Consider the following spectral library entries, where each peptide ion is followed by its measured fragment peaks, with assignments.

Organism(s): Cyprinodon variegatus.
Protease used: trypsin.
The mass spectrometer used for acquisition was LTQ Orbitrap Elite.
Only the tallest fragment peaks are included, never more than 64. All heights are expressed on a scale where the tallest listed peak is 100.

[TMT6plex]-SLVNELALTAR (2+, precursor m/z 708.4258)
102.055;6 "Imm-E",
110.071;6,
112.087;3 "Imm-R-NH3",
116.071;4,
157.133;4,
158.092;12 "y1-NH3",
167.093;5,
173.092;6,
173.150;6,
175.119;40 "y1",
185.128;4,
186.153;7,
188.160;7,
229.129;10 "y2-NH3",
230.170;53 "intact tag",
244.093;14,
246.156;5 "y2",
248.181;4,
251.248;68,
253.242;62,
255.249;100,
255.261;54,
257.255;28,
257.268;29,
261.268;28,
289.208;16 "a1",
314.172;3 "ELA internal",
317.202;35 "b1",
330.177;11 "y3-NH3",
343.161;7 "VNE internal",
347.204;5 "y3",
351.311;3,
357.177;8 "NEL internal",
376.276;3,
402.292;17 "a2",
428.214;7 "NELA internal",
429.089;6,
430.286;30 "b2",
443.264;3 "y4-NH3",
456.245;5 "LVNE internal",
460.289;4 "y4",
501.360;5 "a3",
529.354;23 "b3",
531.325;9 "y5",
643.397;37 "b4",
744.445;14 "a5",
771.435;3,
772.440;77 "b5",
857.530;4 "a6",
870.464;5 "y8-NH3",
885.522;25 "b6",
887.495;16 "y8",
956.561;22 "b7",
986.564;15 "y9",
1023.602;8,
1099.645;13 "y10",
1186.681;22,
1216.687;7,
1240.691;5,
1242.707;9,
1257.704;4,
1258.716;27,
1260.721;69,
1415.841;54 "parent"
ID confidence: 0.99

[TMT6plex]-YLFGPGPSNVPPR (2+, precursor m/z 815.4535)
155.081;3,
173.149;8,
175.119;11 "y1",
186.153;8,
188.160;6,
212.140;6,
226.118;4,
230.170;100 "intact tag",
251.248;58,
253.242;49,
255.145;13 "y2-NH3",
255.249;86,
255.261;43,
257.255;28,
257.268;22,
261.269;22,
272.172;4 "y2",
309.156;5 "GPGP internal",
309.192;4,
327.166;7,
352.198;24 "y3-NH3",
365.238;19 "a1",
369.225;20 "y3",
376.275;13,
388.255;10,
393.234;34 "b1",
416.250;16,
440.249;4,
444.574;4,
453.210;5 "PGPSN internal",
459.290;4,
468.294;5 "y4",
478.324;6 "a2",
487.286;11,
489.358;10,
506.318;21 "b2",
524.281;4,
552.277;5 "PGPSNV internal",
588.332;9,
592.269;4,
602.441;4,
609.298;3,
625.390;6 "a3",
653.385;17 "b3",
674.379;4,
702.376;16,
703.485;5,
710.407;20 "b4",
754.455;4,
766.418;3 "y7",
864.483;10 "b6",
920.492;10 "y9",
928.602;7,
977.517;11 "y10",
1028.526;3,
1124.583;11 "y11",
1125.572;5,
1162.608;6 "b9",
1237.672;8 "y12",
1400.707;9,
1471.746;6,
1473.741;7,
1474.772;29,
1476.757;6
ID confidence: 0.99

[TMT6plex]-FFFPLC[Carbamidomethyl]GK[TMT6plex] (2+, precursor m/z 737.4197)
120.081;9 "Imm-F",
123.046;2,
133.043;2 "Imm-C(cam)",
173.150;8,
176.159;2,
183.149;5,
186.153;7,
188.160;4,
211.144;2,
217.133;2,
229.167;3,
229.198;2,
230.170;96 "intact tag",
233.776;2,
245.129;3,
251.248;79,
253.242;67,
255.249;100,
255.261;64,
257.256;30,
257.268;32,
261.269;30,
267.148;2,
295.144;4,
349.244;32 "a1",
370.190;2,
371.174;2 "PLC[Carbamidomethyl] internal",
376.236;2,
376.275;9 "y1",
377.239;55 "b1",
431.698;2,
433.298;13 "y2",
437.160;2,
445.721;3,
445.749;4,
496.312;17 "a2",
523.309;5,
524.307;50 "b2",
535.282;2,
552.290;2,
583.048;2,
593.328;27 "y3",
643.380;18 "a3",
670.090;2,
671.375;20 "b3",
706.410;8 "y4",
726.576;2,
767.094;3,
767.785;2,
773.974;2,
801.101;2,
803.464;41 "y5",
853.509;2,
906.096;2,
937.879;2,
950.529;11 "y6",
1013.544;4,
1025.802;3,
1097.591;3 "y7",
1099.342;3,
1305.943;3,
1317.678;3,
1318.700;4,
1442.557;3
ID confidence: 0.99